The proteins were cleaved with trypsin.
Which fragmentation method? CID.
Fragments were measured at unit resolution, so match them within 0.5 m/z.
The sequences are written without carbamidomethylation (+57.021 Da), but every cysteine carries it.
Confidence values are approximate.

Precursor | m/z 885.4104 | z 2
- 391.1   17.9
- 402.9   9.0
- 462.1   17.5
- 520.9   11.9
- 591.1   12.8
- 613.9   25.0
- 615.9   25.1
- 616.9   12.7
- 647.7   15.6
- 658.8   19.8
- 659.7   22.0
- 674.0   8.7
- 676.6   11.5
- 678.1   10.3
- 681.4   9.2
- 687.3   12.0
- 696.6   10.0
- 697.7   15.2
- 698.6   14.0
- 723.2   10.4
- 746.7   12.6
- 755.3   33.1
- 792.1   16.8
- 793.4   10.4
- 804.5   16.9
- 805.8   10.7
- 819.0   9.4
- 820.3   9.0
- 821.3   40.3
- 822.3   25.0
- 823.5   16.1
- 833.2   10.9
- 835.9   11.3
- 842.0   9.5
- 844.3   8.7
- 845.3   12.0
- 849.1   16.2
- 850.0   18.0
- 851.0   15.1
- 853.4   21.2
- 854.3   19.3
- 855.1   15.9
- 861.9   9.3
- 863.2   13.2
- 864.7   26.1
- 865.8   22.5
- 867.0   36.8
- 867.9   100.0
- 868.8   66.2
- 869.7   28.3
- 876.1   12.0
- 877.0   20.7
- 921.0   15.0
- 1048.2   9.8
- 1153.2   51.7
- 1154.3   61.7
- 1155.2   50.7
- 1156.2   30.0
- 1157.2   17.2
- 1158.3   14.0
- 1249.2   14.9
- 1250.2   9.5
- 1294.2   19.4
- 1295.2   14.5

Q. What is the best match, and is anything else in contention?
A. {"IFIM(ox)SNQQNSEASER": "99%"}

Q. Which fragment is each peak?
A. 755.3 y13^2, 391.1 y3, 462.1 y4, 792.1 y7, 591.1 y5, 833.2 b7-NH3, 678.1 y6, 1048.2 y9